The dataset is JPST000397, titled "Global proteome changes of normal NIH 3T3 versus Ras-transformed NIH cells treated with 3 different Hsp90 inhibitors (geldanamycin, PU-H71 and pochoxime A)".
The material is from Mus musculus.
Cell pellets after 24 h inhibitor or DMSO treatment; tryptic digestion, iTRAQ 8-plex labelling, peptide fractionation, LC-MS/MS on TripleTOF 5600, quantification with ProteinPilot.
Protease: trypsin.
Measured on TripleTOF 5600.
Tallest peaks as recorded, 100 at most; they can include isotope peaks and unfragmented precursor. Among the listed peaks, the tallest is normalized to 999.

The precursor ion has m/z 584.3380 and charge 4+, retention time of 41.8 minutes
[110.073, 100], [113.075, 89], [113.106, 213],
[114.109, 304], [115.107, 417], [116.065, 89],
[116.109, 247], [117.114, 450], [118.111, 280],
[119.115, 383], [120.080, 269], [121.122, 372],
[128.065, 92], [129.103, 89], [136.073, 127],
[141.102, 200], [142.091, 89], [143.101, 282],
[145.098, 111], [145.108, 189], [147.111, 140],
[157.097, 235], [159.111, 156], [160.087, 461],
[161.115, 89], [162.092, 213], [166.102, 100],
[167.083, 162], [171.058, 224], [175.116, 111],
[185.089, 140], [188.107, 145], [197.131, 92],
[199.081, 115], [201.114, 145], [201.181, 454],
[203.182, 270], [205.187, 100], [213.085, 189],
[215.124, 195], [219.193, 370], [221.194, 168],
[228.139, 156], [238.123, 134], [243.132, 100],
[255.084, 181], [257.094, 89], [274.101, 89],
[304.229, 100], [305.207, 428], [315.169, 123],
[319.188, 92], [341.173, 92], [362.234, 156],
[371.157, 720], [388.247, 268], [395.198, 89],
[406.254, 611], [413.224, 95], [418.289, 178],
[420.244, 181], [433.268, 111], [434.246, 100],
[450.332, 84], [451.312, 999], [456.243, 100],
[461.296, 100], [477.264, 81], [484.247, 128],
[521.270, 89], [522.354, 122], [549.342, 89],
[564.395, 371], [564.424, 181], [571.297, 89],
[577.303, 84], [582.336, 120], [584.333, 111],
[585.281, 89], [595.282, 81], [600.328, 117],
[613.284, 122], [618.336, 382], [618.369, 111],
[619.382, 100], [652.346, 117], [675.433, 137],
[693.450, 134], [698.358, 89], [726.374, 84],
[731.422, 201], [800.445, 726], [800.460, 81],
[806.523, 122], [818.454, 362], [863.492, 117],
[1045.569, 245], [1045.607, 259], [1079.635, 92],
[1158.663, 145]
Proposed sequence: (itraq8)-TPDLSVQLPSADLELK(itraq8)
Confidence: 0.99
Competing matches: none close
Calculated monoisotopic mass: 2333.3304 Da
Backbone bonds with an ion: 11 of 15
Species: Mus musculus
Observed mass: 2333.323 Da
Order taken from the database: P2-D3, V6-Q7, S10-D12
What each peak is: 113.11 (tag reporter), 114.11 (tag reporter), 115.11 (tag reporter), 116.11 (tag reporter), 117.11 (tag reporter), 118.11 (tag reporter), 119.12 (tag reporter), 121.12 (tag reporter), 274.10 (internal SAD), 371.16 (internal PSAD), 406.25 (b1), 451.31 (y1), 564.40 (y2), 584.33 (p^4), 600.33 (b3-H2O), 613.28 (internal PSADLE), 618.34 (b3), 675.43 (y3-H2O), 693.45 (y3), 731.42 (b4), 800.45 (b5-H2O), 806.52 (y4), 818.45 (b5), 1045.57 (b7), 1079.64 (y7), 1158.66 (b8)